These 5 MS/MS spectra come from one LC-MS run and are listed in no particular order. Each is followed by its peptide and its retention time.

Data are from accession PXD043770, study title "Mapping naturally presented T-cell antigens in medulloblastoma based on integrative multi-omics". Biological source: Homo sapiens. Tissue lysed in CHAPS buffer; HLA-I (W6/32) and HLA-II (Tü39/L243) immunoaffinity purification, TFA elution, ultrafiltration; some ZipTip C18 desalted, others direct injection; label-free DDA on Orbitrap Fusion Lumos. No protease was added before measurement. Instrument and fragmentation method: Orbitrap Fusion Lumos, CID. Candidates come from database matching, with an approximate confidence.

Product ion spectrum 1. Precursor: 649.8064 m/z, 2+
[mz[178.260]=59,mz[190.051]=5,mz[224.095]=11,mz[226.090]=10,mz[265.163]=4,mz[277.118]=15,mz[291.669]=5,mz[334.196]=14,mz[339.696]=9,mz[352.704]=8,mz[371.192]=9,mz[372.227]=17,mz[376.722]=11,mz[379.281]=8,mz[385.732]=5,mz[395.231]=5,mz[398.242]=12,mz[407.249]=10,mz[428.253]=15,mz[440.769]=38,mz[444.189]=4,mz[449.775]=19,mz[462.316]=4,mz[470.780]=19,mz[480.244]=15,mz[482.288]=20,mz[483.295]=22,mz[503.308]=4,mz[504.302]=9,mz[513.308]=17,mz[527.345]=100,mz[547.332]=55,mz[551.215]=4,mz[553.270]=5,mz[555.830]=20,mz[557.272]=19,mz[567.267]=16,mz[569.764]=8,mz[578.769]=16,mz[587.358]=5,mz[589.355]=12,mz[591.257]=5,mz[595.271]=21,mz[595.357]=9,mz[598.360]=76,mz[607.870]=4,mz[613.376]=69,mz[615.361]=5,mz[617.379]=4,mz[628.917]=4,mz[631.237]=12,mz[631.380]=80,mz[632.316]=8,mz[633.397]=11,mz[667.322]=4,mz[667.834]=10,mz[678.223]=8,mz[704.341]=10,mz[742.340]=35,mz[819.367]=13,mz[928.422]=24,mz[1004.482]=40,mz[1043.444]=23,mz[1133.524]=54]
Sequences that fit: {"AAIDWFDGKEF": "99%"}
Identified fragments:
[mz[178.260]=59 unknown,mz[190.051]=5 unknown,mz[224.095]=11 unknown,mz[226.090]=10 unknown,mz[265.163]=4 unknown,mz[277.118]=15 y(2)-H2O,mz[291.669]=5 unknown,mz[334.196]=14 unknown,mz[339.696]=9 unknown,mz[352.704]=8 unknown,mz[371.192]=9 b(4),mz[372.227]=17 unknown,mz[376.722]=11 unknown,mz[379.281]=8 unknown,mz[385.732]=5 unknown,mz[395.231]=5 unknown,mz[398.242]=12 unknown,mz[407.249]=10 unknown,mz[428.253]=15 unknown,mz[440.769]=38 unknown,mz[444.189]=4 unknown,mz[449.775]=19 unknown,mz[462.316]=4 unknown,mz[470.780]=19 unknown,mz[480.244]=15 y(4),mz[482.288]=20 unknown,mz[483.295]=22 unknown,mz[503.308]=4 unknown,mz[504.302]=9 unknown,mz[513.308]=17 unknown,mz[527.345]=100 unknown,mz[547.332]=55 unknown,mz[551.215]=4 unknown,mz[553.270]=5 unknown,mz[555.830]=20 unknown,mz[557.272]=19 b(5),mz[567.267]=16 b(10) 2+,mz[569.764]=8 y(9)-H2O 2+,mz[578.769]=16 y(9) 2+,mz[587.358]=5 unknown,mz[589.355]=12 unknown,mz[591.257]=5 unknown,mz[595.271]=21 y(5),mz[595.357]=9 unknown,mz[598.360]=76 unknown,mz[607.870]=4 unknown,mz[613.376]=69 unknown,mz[615.361]=5 unknown,mz[617.379]=4 unknown,mz[628.917]=4 unknown,mz[631.237]=12 unknown,mz[631.380]=80 unknown,mz[632.316]=8 unknown,mz[633.397]=11 unknown,mz[667.322]=4 unknown,mz[667.834]=10 unknown,mz[678.223]=8 unknown,mz[704.341]=10 b(6),mz[742.340]=35 y(6),mz[819.367]=13 b(7),mz[928.422]=24 y(7),mz[1004.482]=40 b(9),mz[1043.444]=23 y(8),mz[1133.524]=54 b(10)]
RT (min): 74.4

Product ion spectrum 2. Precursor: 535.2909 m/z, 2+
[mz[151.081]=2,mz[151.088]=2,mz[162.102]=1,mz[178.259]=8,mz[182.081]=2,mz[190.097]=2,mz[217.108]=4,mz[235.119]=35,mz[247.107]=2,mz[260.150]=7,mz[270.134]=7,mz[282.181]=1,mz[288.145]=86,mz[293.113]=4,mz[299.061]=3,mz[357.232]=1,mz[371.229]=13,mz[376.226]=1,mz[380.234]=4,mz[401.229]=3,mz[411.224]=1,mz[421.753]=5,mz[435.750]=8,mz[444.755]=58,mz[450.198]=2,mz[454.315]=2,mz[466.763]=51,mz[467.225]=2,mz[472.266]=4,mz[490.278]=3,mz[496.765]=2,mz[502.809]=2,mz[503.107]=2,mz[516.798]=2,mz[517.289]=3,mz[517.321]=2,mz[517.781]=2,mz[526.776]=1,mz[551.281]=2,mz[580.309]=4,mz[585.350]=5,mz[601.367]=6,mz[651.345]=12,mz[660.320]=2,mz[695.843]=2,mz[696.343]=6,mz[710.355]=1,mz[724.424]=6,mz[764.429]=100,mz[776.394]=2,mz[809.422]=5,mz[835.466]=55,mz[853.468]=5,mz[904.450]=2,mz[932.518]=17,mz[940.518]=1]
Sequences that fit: {"HPAIALREY": "99%"}
Identified fragments:
[mz[151.081]=2 unknown,mz[151.088]=2 unknown,mz[162.102]=1 unknown,mz[178.259]=8 unknown,mz[182.081]=2 y(1),mz[190.097]=2 unknown,mz[217.108]=4 b(2)-H2O,mz[235.119]=35 b(2),mz[247.107]=2 unknown,mz[260.150]=7 unknown,mz[270.134]=7 unknown,mz[282.181]=1 PAI internal,mz[288.145]=86 b(3)-H2O,mz[293.113]=4 y(2)-H2O,mz[299.061]=3 unknown,mz[357.232]=1 unknown,mz[371.229]=13 b(7)-H2O 2+,mz[376.226]=1 unknown,mz[380.234]=4 b(7) 2+,mz[401.229]=3 b(4)-H2O,mz[411.224]=1 unknown,mz[421.753]=5 unknown,mz[435.750]=8 b(8)-H2O 2+,mz[444.755]=58 b(8) 2+,mz[450.198]=2 y(3)-NH3,mz[454.315]=2 IALR internal,mz[466.763]=51 y(8) 2+,mz[467.225]=2 y(3),mz[472.266]=4 b(5)-H2O,mz[490.278]=3 b(5),mz[496.765]=2 unknown,mz[502.809]=2 unknown,mz[503.107]=2 unknown,mz[516.798]=2 unknown,mz[517.289]=3 unknown,mz[517.321]=2 unknown,mz[517.781]=2 unknown,mz[526.776]=1 precursor-NH3 2+,mz[551.281]=2 unknown,mz[580.309]=4 y(4),mz[585.350]=5 b(6)-H2O,mz[601.367]=6 unknown,mz[651.345]=12 y(5),mz[660.320]=2 unknown,mz[695.843]=2 unknown,mz[696.343]=6 unknown,mz[710.355]=1 unknown,mz[724.424]=6 unknown,mz[764.429]=100 y(6),mz[776.394]=2 unknown,mz[809.422]=5 unknown,mz[835.466]=55 y(7),mz[853.468]=5 unknown,mz[904.450]=2 unknown,mz[932.518]=17 y(8),mz[940.518]=1 unknown]
RT (min): 35.6

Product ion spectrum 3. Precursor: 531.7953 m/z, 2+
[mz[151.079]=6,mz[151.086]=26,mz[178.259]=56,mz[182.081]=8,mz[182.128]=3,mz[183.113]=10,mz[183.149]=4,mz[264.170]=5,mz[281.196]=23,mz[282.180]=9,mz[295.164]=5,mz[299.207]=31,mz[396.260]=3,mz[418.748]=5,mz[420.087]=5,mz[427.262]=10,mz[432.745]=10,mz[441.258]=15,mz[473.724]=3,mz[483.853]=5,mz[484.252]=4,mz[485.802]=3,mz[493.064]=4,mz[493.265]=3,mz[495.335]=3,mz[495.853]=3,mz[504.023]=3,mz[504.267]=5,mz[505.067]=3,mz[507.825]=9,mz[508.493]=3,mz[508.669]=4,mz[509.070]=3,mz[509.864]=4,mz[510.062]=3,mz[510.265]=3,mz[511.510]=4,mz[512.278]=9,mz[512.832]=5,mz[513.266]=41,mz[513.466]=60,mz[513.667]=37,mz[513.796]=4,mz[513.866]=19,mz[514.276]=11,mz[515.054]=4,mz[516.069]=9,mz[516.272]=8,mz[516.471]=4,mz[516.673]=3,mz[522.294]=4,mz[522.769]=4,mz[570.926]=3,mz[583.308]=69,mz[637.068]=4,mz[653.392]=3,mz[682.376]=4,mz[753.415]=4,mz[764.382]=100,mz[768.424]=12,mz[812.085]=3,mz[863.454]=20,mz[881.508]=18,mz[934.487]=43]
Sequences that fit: {"KAVPKEDIY": "99%"}
Identified fragments:
[mz[151.079]=6 unknown,mz[151.086]=26 unknown,mz[178.259]=56 unknown,mz[182.081]=8 y(1),mz[182.128]=3 b(2)-H2O,mz[183.113]=10 b(2)-NH3,mz[183.149]=4 unknown,mz[264.170]=5 unknown,mz[281.196]=23 b(3)-H2O,mz[282.180]=9 b(3)-NH3,mz[295.164]=5 y(2),mz[299.207]=31 b(3),mz[396.260]=3 b(4),mz[418.748]=5 unknown,mz[420.087]=5 unknown,mz[427.262]=10 unknown,mz[432.745]=10 b(8)-NH3 2+,mz[441.258]=15 b(8) 2+,mz[473.724]=3 unknown,mz[483.853]=5 unknown,mz[484.252]=4 unknown,mz[485.802]=3 unknown,mz[493.064]=4 unknown,mz[493.265]=3 unknown,mz[495.335]=3 unknown,mz[495.853]=3 unknown,mz[504.023]=3 unknown,mz[504.267]=5 unknown,mz[505.067]=3 unknown,mz[507.825]=9 unknown,mz[508.493]=3 unknown,mz[508.669]=4 unknown,mz[509.070]=3 unknown,mz[509.864]=4 unknown,mz[510.062]=3 unknown,mz[510.265]=3 unknown,mz[511.510]=4 unknown,mz[512.278]=9 unknown,mz[512.832]=5 unknown,mz[513.266]=41 unknown,mz[513.466]=60 unknown,mz[513.667]=37 unknown,mz[513.796]=4 unknown,mz[513.866]=19 unknown,mz[514.276]=11 unknown,mz[515.054]=4 unknown,mz[516.069]=9 unknown,mz[516.272]=8 unknown,mz[516.471]=4 unknown,mz[516.673]=3 unknown,mz[522.294]=4 unknown,mz[522.769]=4 unknown,mz[570.926]=3 unknown,mz[583.308]=69 PKEDI internal,mz[637.068]=4 unknown,mz[653.392]=3 b(6),mz[682.376]=4 unknown,mz[753.415]=4 unknown,mz[764.382]=100 y(6),mz[768.424]=12 b(7),mz[812.085]=3 unknown,mz[863.454]=20 y(7),mz[881.508]=18 b(8),mz[934.487]=43 y(8)]
RT (min): 26.2

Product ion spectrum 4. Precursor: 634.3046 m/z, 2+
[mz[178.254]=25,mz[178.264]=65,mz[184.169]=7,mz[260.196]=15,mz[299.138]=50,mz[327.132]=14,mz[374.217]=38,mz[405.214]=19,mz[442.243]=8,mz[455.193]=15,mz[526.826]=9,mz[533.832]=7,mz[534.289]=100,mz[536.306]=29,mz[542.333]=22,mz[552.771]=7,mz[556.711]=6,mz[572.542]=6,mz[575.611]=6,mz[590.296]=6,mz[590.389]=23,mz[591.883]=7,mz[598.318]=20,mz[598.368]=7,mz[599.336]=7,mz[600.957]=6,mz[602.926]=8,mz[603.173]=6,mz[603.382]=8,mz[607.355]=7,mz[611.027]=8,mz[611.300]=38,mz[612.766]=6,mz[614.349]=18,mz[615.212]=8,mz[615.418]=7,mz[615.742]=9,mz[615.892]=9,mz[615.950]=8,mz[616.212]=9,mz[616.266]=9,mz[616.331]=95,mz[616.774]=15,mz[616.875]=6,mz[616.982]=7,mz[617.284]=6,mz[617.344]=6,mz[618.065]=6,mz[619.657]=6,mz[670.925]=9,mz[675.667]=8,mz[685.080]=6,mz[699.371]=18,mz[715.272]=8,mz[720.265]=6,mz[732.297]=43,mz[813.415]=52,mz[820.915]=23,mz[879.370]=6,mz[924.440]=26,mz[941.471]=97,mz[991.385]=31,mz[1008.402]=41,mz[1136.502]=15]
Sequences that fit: {"YYQNYFEKL": "99%"}
Identified fragments:
[mz[178.254]=25 unknown,mz[178.264]=65 unknown,mz[184.169]=7 unknown,mz[260.196]=15 y(2),mz[299.138]=50 a(2),mz[327.132]=14 b(2),mz[374.217]=38 unknown,mz[405.214]=19 FEK internal,mz[442.243]=8 unknown,mz[455.193]=15 b(3),mz[526.826]=9 unknown,mz[533.832]=7 unknown,mz[534.289]=100 unknown,mz[536.306]=29 y(4),mz[542.333]=22 unknown,mz[552.771]=7 y(8) 2+,mz[556.711]=6 unknown,mz[572.542]=6 unknown,mz[575.611]=6 unknown,mz[590.296]=6 unknown,mz[590.389]=23 unknown,mz[591.883]=7 unknown,mz[598.318]=20 unknown,mz[598.368]=7 unknown,mz[599.336]=7 unknown,mz[600.957]=6 unknown,mz[602.926]=8 unknown,mz[603.173]=6 unknown,mz[603.382]=8 unknown,mz[607.355]=7 unknown,mz[611.027]=8 unknown,mz[611.300]=38 unknown,mz[612.766]=6 unknown,mz[614.349]=18 unknown,mz[615.212]=8 unknown,mz[615.418]=7 unknown,mz[615.742]=9 unknown,mz[615.892]=9 unknown,mz[615.950]=8 unknown,mz[616.212]=9 unknown,mz[616.266]=9 unknown,mz[616.331]=95 unknown,mz[616.774]=15 unknown,mz[616.875]=6 unknown,mz[616.982]=7 unknown,mz[617.284]=6 unknown,mz[617.344]=6 unknown,mz[618.065]=6 unknown,mz[619.657]=6 unknown,mz[670.925]=9 unknown,mz[675.667]=8 unknown,mz[685.080]=6 unknown,mz[699.371]=18 y(5),mz[715.272]=8 b(5)-NH3,mz[720.265]=6 unknown,mz[732.297]=43 b(5),mz[813.415]=52 y(6),mz[820.915]=23 unknown,mz[879.370]=6 b(6),mz[924.440]=26 y(7)-NH3,mz[941.471]=97 y(7),mz[991.385]=31 b(7)-NH3,mz[1008.402]=41 b(7),mz[1136.502]=15 b(8)]
RT (min): 58.8

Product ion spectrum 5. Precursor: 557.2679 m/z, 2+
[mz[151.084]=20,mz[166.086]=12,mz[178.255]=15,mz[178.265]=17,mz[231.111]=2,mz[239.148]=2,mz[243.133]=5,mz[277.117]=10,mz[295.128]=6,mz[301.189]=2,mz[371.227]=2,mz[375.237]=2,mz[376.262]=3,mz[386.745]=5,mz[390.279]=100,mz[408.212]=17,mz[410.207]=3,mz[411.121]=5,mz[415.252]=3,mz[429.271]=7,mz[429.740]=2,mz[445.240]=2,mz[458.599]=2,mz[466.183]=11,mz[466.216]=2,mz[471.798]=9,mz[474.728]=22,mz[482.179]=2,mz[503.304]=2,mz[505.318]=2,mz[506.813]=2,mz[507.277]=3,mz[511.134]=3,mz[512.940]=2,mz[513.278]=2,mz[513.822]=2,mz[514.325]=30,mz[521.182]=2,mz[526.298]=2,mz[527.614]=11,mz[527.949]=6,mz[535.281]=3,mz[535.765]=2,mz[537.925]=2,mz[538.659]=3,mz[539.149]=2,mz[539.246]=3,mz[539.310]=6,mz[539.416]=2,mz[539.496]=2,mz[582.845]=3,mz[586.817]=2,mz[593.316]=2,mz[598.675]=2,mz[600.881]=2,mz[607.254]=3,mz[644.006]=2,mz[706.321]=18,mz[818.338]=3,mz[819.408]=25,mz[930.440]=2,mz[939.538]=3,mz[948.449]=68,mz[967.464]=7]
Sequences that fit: {"QPM(ox)SFVLEF": "98%"}
Identified fragments:
[mz[151.084]=20 unknown,mz[166.086]=12 y(1),mz[178.255]=15 unknown,mz[178.265]=17 unknown,mz[231.111]=2 unknown,mz[239.148]=2 unknown,mz[243.133]=5 unknown,mz[277.117]=10 y(2)-H2O,mz[295.128]=6 y(2),mz[301.189]=2 unknown,mz[371.227]=2 unknown,mz[375.237]=2 unknown,mz[376.262]=3 unknown,mz[386.745]=5 unknown,mz[390.279]=100 unknown,mz[408.212]=17 y(3),mz[410.207]=3 unknown,mz[411.121]=5 unknown,mz[415.252]=3 unknown,mz[429.271]=7 unknown,mz[429.740]=2 unknown,mz[445.240]=2 unknown,mz[458.599]=2 unknown,mz[466.183]=11 unknown,mz[466.216]=2 unknown,mz[471.798]=9 unknown,mz[474.728]=22 unknown,mz[482.179]=2 unknown,mz[503.304]=2 unknown,mz[505.318]=2 unknown,mz[506.813]=2 unknown,mz[507.277]=3 y(4),mz[511.134]=3 unknown,mz[512.940]=2 unknown,mz[513.278]=2 unknown,mz[513.822]=2 unknown,mz[514.325]=30 unknown,mz[521.182]=2 unknown,mz[526.298]=2 unknown,mz[527.614]=11 unknown,mz[527.949]=6 unknown,mz[535.281]=3 unknown,mz[535.765]=2 unknown,mz[537.925]=2 unknown,mz[538.659]=3 unknown,mz[539.149]=2 unknown,mz[539.246]=3 unknown,mz[539.310]=6 unknown,mz[539.416]=2 unknown,mz[539.496]=2 unknown,mz[582.845]=3 unknown,mz[586.817]=2 unknown,mz[593.316]=2 unknown,mz[598.675]=2 unknown,mz[600.881]=2 unknown,mz[607.254]=3 b(5),mz[644.006]=2 unknown,mz[706.321]=18 b(6),mz[818.338]=3 unknown,mz[819.408]=25 b(7),mz[930.440]=2 b(8)-H2O,mz[939.538]=3 unknown,mz[948.449]=68 b(8),mz[967.464]=7 y(8)-H2O]
RT (min): 80.9